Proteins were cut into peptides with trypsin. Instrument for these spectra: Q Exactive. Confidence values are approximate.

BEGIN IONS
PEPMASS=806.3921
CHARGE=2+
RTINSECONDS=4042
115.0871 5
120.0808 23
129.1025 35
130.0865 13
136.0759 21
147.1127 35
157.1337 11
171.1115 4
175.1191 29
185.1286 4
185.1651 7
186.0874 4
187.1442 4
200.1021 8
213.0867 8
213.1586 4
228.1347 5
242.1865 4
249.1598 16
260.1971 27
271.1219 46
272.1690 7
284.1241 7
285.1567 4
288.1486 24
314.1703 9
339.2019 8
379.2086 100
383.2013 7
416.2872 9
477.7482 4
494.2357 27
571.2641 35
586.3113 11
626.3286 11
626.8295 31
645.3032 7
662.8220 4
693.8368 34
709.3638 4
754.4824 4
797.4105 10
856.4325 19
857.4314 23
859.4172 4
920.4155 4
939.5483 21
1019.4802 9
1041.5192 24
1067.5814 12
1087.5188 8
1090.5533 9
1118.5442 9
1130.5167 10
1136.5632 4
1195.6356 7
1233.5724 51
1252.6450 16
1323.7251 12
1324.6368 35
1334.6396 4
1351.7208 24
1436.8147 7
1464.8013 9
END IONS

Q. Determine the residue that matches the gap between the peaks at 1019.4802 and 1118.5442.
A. Observed difference: 99.0640. Matching residue: valine (V). Residue mass: 99.0684.

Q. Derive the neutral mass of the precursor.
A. 1610.770 Da [(m/z − 1.00728) × 2].

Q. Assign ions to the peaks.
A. 175.12 = y1 +R; 379.21 = y3 +GF; 494.24 = y4 +D; 1041.52 = y9; 1324.64 = y12 +PAD; 662.82 = y12^2; 288.15 = b2 +MR; 571.26 = b5 +PAD; 920.42 = b8 +MAF; 1019.48 = b9 +V; 1118.54 = b10 +V; 1233.57 = b11 +D; 271.12 = b2-NH3; 1090.55 = a10; 284.12 = internal PAD; 120.08 = F immonium

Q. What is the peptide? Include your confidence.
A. MRPADMAFVVDGFR
Reliability: very strong
Apparently also in the isolation window: VDVVIVETGDPQWR, 2+, precursor 806.92. Ions: 314.17 = b3; 586.31 = y4; 1087.52 = y9; 1252.65 = b12